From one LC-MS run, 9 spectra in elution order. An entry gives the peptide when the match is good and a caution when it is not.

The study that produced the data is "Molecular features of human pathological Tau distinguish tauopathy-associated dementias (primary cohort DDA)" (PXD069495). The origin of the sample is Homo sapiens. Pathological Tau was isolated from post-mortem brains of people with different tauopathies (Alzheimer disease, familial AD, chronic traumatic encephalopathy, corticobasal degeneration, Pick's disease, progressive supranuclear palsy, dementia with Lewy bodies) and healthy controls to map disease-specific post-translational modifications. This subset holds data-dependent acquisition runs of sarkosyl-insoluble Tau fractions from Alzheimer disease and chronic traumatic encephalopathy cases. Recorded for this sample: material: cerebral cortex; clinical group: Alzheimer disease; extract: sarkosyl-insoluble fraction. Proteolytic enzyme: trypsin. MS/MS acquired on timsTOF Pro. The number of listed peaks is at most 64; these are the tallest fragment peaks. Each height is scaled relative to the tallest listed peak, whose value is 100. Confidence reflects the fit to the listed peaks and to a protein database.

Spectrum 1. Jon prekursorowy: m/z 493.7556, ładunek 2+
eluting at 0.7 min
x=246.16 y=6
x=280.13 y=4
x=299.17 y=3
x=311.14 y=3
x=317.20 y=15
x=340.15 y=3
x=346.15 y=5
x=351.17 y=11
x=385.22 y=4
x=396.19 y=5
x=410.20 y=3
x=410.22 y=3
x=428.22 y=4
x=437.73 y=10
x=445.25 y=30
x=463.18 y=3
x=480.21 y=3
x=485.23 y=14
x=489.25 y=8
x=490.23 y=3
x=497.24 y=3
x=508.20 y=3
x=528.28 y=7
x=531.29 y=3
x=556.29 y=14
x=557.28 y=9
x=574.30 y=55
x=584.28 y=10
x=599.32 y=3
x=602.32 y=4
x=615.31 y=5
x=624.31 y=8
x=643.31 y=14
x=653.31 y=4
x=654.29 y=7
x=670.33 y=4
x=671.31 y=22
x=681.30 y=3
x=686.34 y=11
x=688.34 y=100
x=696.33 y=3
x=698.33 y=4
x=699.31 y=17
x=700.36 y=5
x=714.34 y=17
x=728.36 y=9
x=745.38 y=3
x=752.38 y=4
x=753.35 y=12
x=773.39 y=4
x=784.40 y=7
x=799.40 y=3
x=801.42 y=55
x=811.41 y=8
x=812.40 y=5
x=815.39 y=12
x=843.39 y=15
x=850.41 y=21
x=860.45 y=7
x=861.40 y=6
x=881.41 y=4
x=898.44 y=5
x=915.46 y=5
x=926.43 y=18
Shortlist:
1. ANLNEQAAR: 99%
Explained peaks:
- y6+, 688.34
- y7+, 801.42
- y5+, 574.30
- y4+, 445.25
- y6-NH3+, 671.31
- y3+, 317.20
- y5-H2O+, 556.29
- p-NH3++, 485.23
- y7-NH3+, 784.40
- y2+, 246.16
- b8+, 812.40
- y8-NH3+, 898.44
- y8+, 915.46
- b4-NH3+, 396.19
- y4-NH3+, 428.22
- b6+, 670.33
- b3+, 299.17

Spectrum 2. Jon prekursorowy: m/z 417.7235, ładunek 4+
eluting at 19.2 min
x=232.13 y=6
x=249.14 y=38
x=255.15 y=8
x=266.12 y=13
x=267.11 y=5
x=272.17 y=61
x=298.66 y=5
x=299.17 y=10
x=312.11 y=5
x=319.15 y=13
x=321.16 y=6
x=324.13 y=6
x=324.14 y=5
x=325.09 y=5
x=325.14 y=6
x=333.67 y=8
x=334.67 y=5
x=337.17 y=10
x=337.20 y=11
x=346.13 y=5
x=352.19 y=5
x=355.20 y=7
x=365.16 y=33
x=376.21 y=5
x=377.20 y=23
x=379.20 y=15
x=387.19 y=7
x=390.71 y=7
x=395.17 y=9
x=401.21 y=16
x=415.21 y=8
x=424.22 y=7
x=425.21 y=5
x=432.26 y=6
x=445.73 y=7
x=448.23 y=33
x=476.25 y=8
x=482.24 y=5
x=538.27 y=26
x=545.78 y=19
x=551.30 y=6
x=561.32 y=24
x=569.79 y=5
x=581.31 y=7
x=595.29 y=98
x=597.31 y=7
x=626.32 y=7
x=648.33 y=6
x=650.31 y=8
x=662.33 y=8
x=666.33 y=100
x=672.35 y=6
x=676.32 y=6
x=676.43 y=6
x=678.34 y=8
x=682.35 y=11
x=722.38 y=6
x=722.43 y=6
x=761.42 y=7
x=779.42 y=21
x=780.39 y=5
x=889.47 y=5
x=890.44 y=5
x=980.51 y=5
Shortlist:
1. KHQ[Ammonia-loss]ALQAEIAGHEPR: 30%
2. KHQALQ[Ammonia-loss]AEIAGHEPR: 5%
3. something unlisted: 65%
Explained peaks for the leading candidate:
- y6+, 666.33
- y5+, 595.29
- y2+, 272.17
- b2-NH3+, 249.14
- b4+, 448.23
- y4+, 538.27
- b5+, 561.32
- b3+, 377.20
- y7+, 779.42
- y10-NH3++, 545.78
- y3+, 401.21
- int. AGH, 266.12
- int. AGHE, 395.17
- y6++, 333.67
- y2-NH3+, 255.15
- y7-H2O+, 761.42
- y8-H2O++, 445.73
- int. Q[Ammonia-loss]ALQ, 424.22
- b6-NH3+, 672.35
- y6-H2O+, 648.33
- y8-H2O+, 890.44
- b8+, 889.47

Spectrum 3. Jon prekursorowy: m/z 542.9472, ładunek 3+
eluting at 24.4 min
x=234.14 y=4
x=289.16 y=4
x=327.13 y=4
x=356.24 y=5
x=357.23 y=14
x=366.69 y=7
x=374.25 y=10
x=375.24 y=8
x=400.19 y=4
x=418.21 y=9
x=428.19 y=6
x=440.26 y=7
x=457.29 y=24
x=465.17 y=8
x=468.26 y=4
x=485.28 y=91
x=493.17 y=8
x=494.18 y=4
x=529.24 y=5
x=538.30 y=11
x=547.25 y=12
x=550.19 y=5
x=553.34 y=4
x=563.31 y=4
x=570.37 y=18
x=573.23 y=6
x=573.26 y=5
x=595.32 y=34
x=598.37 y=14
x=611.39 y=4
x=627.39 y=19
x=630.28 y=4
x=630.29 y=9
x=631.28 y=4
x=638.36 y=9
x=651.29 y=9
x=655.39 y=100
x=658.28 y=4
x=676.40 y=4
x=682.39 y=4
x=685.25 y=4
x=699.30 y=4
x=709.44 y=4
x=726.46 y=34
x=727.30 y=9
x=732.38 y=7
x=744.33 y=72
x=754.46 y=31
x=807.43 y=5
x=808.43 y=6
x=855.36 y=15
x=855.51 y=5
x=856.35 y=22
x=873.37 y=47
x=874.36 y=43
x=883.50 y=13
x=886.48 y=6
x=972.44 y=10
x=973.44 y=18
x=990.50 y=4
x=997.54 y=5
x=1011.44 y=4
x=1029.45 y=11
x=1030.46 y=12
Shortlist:
1. RLSQIGVENT[Dehydrated]EENR: 85%
2. something unlisted: 15%
Explained peaks:
- b6+, 655.39
- b4+, 485.28
- y6+, 744.33
- y7+, 873.37
- a7+, 726.46
- b7+, 754.46
- a4+, 457.29
- y7-NH3+, 856.35
- a6+, 627.39
- a5+, 570.37
- y7-H2O+, 855.36
- b5+, 598.37
- b3+, 357.23
- b8+, 883.50
- y9+ iso1, 1030.46
- y4+, 547.25
- y9+, 1029.45
- y8+, 972.44
- b6-NH3+, 638.36
- y5+, 630.29
- y6-NH3+, 727.30
- y3+, 418.21
- y7-H2O++, 428.19
- y4-H2O+, 529.24
- a8+, 855.51
- b9+, 997.54
- y9-H2O+, 1011.44
- y2+, 289.16
- y3-H2O+, 400.19
- int. ENT[Dehydrated], 327.13
- b4-NH3+, 468.26
- b4-H2O++, 234.14

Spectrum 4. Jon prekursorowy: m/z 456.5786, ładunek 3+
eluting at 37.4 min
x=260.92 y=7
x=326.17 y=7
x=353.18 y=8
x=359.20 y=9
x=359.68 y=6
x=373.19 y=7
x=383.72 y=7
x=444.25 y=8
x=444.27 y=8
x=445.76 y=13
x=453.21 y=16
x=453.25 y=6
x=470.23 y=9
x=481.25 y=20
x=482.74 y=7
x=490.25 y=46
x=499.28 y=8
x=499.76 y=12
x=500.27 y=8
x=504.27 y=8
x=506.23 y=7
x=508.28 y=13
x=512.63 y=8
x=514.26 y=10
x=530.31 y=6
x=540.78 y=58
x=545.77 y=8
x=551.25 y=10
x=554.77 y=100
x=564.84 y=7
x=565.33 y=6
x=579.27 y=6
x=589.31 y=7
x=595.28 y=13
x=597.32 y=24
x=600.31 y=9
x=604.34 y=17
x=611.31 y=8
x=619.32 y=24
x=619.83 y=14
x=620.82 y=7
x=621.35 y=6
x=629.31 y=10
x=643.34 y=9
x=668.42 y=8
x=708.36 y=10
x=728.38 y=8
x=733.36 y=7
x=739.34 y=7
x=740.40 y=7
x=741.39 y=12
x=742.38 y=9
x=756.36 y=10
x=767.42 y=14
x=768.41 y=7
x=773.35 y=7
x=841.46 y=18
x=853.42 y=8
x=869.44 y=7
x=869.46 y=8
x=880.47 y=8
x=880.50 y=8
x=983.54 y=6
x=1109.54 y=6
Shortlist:
1. QE[Dehydrated]LQNLRDEIK: 85%
2. something unlisted: 15%
Explained peaks:
- b9++, 554.77
- b8++, 490.25
- b4+, 481.25
- b5+, 595.28
- y8++, 508.28
- y8-NH3++, 499.76
- b6+, 708.36
- int. LRDE, 514.26
- y5-NH3+, 643.34
- y7++, 444.25
- b10++, 611.31
- b3+, 353.18
- y8-H2O++, 499.28
- b9-H2O++, 545.77
- y4+, 504.27

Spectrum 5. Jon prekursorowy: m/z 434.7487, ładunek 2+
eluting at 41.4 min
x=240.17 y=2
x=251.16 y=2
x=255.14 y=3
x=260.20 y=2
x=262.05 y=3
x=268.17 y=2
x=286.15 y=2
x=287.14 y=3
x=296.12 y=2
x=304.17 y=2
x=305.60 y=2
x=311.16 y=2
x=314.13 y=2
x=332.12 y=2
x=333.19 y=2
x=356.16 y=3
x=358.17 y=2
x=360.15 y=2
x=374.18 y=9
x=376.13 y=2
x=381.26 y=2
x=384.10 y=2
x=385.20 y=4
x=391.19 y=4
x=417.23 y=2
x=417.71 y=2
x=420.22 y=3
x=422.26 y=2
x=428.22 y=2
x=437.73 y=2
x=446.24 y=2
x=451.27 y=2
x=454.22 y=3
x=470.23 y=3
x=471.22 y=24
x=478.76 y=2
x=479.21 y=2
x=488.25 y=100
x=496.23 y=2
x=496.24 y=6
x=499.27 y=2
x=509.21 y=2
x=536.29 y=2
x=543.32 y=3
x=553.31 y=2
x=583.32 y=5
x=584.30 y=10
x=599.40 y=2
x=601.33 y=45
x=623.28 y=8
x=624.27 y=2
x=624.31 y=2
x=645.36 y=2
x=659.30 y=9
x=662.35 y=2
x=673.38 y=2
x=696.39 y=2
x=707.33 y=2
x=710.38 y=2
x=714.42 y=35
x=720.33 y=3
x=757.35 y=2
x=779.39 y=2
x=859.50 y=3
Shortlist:
1. GPILPSER: 99%
Explained peaks:
- y4+, 488.25
- y5+, 601.33
- y6+, 714.42
- y4-NH3+, 471.22
- y5-NH3+, 584.30
- y5-H2O+, 583.32
- y3+, 391.19
- y4-H2O+, 470.23
- y2-NH3+, 287.14
- b3+, 268.17
- b4+, 381.26
- y2+, 304.17
- a3+, 240.17
- y2-H2O+, 286.15
- y6-H2O+, 696.39

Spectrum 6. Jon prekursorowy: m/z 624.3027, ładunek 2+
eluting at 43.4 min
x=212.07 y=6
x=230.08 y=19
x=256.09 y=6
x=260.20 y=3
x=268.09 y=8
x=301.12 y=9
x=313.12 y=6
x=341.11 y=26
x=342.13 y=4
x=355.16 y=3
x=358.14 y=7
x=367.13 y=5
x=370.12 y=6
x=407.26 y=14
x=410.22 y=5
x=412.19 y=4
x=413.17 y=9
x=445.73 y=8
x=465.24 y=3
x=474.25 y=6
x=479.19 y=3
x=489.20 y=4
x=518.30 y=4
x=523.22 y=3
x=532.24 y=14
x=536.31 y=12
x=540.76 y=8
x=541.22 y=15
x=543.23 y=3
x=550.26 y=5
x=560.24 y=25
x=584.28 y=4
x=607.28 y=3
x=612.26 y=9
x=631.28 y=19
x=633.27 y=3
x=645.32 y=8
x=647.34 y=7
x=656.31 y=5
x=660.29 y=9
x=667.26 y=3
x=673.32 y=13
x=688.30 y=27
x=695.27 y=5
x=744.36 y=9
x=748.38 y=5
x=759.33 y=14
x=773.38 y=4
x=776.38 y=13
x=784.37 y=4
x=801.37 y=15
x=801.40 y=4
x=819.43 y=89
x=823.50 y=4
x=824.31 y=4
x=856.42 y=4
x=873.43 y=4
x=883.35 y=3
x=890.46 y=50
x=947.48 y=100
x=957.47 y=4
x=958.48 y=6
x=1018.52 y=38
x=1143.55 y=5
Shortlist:
1. DNAGAATE[Dehydrated]EFIK: 60%
2. DNAGAAT[Dehydrated]EEFIK: 30%
3. something unlisted: 10%
Explained peaks for the leading candidate:
- y9+, 947.48
- y7+, 819.43
- y8+, 890.46
- y10+, 1018.52
- b4-NH3+, 341.11
- b2+, 230.08
- y3+, 407.26
- y4+, 536.31
- b3+, 301.12
- y8++, 445.73
- b4+, 358.14
- y5+, 647.34
- y9++, 474.25
- b2-H2O+, 212.07
- y6+, 748.38
- y7++, 410.22
- b8-NH3+, 695.27
- y8-NH3+, 873.43
- int. TE[Dehydrated]EF, 489.20
- y4-H2O+, 518.30
- y7-H2O+, 801.40
- b9-NH3+, 824.31
- y9-H2O++, 465.24
- y2+, 260.20
- int. AATE[Dehydrated], 355.16

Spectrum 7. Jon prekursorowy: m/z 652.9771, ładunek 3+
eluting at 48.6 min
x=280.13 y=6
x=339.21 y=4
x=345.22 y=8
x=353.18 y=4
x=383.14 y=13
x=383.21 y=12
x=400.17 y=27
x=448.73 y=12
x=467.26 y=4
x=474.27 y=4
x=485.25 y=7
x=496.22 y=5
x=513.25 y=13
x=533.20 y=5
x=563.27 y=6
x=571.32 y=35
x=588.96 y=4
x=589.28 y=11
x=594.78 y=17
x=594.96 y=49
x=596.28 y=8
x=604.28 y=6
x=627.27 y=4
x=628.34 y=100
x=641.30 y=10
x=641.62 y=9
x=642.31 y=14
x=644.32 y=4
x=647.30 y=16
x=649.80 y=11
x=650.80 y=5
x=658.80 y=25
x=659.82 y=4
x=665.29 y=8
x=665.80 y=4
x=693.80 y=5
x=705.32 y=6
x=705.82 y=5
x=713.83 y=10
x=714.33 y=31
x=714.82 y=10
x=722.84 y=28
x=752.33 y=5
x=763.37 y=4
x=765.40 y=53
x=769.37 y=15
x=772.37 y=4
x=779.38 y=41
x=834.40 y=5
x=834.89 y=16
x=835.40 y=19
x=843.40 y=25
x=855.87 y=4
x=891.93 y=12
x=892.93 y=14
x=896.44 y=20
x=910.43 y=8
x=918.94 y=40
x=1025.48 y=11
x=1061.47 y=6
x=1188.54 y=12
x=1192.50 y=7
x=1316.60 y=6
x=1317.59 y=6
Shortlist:
1. C[Propionamide]PQLQQYEMHGPEGLR: 99%
Explained peaks:
- y6+, 628.34
- y7+, 765.40
- y15+++, 594.96
- y13++, 779.38
- y5+, 571.32
- y12-NH3++, 714.33
- y12++, 722.84
- b3+, 400.17
- y11++, 658.80
- y14++, 843.40
- y8+, 896.44
- y14-NH3++ iso1, 835.40
- y10++, 594.78
- p-NH3+++, 647.30
- y14-NH3++, 834.89
- b6+, 769.37
- b3-NH3+, 383.14
- b4+, 513.25
- y15++, 891.93
- y7++, 383.21
- y10+, 1188.54
- y8++, 448.73
- y11-H2O++, 649.80
- y9+, 1025.48
- y12-H2O++, 713.83
- b5+, 641.30
- y3+, 345.22
- b10++, 665.29
- b9+, 1192.50
- a4+, 485.25
- y11+ iso1, 1317.59
- b8+, 1061.47
- y11+, 1316.60
- y14-H2O++, 834.40
- b11++, 693.80
- b6-NH3+, 752.33
- b4-NH3+, 496.22
- int. PQLQ, 467.26
- y4+, 474.27

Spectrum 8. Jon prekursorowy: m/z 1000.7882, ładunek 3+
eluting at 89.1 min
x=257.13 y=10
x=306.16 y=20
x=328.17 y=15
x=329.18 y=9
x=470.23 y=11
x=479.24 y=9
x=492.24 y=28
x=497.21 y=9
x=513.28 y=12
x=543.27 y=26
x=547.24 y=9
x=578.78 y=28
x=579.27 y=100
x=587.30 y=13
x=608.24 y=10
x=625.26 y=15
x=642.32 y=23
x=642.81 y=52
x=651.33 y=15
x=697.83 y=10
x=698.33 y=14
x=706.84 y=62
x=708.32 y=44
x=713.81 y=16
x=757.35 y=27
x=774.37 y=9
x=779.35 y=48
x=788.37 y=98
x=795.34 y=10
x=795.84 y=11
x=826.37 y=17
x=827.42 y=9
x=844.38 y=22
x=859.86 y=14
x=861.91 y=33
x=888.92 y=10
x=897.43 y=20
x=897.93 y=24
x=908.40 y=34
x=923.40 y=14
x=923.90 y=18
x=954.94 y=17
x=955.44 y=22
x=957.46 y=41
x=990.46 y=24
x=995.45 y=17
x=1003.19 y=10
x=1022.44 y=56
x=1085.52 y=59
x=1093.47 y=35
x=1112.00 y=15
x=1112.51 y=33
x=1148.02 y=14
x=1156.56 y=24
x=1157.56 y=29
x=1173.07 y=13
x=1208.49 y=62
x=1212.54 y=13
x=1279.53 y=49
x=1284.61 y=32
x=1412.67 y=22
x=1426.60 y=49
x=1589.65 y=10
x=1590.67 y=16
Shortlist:
1. RQDLEDSLQAQQYFADAN[Ammonia-loss]EAESW[Oxidation]MR: 20%
2. RQDLEDSLQAQQYFADAN[Ammonia-loss]EAESWM[Oxidation]R: 20%
3. something unlisted: 60%
Explained peaks for the leading candidate:
- b13++, 788.37
- b12++, 706.84
- b9+, 1085.52
- y17++, 1022.44
- b11++, 642.81
- b8+, 957.46
- b14++, 861.91
- b11+, 1284.61
- b10+ iso1, 1157.56
- b10++, 578.78
- b6+, 757.35
- b9++, 543.27
- b15++ iso1, 897.93
- b17++, 990.46
- b10+, 1156.56
- b5+, 642.32
- b12+, 1412.67
- b16++ iso1, 955.44
- b7+, 844.38
- b15++, 897.43
- y2+, 306.16
- b16++, 954.94
- b7-H2O+, 826.37
- b12-NH3++, 698.33
- b4+, 513.28
- b8-H2O++, 470.23
- b12-H2O++, 697.83
- b15-NH3++, 888.92
- y6+, 795.34
- int. SLQ, 329.18
- int. YFAD, 497.21
- b8++, 479.24

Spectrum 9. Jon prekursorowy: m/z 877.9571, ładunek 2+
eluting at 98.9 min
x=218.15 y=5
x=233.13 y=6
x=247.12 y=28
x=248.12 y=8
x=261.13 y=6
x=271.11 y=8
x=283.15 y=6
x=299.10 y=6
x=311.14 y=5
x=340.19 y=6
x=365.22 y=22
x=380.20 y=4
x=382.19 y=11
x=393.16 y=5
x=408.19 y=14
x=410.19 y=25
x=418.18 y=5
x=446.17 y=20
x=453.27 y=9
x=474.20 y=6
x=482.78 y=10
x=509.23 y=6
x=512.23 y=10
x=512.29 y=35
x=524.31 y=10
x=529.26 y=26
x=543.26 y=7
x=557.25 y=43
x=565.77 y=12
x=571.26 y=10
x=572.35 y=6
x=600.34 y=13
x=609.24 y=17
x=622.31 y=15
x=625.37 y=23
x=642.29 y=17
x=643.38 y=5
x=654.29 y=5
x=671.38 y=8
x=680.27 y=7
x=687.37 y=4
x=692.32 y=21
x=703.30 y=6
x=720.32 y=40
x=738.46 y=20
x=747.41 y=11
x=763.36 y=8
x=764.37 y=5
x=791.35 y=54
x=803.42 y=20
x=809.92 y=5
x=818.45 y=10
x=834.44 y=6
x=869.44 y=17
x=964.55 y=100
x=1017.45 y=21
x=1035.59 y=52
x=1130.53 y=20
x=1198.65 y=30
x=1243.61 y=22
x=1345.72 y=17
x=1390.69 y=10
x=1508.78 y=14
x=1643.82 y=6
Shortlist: not identified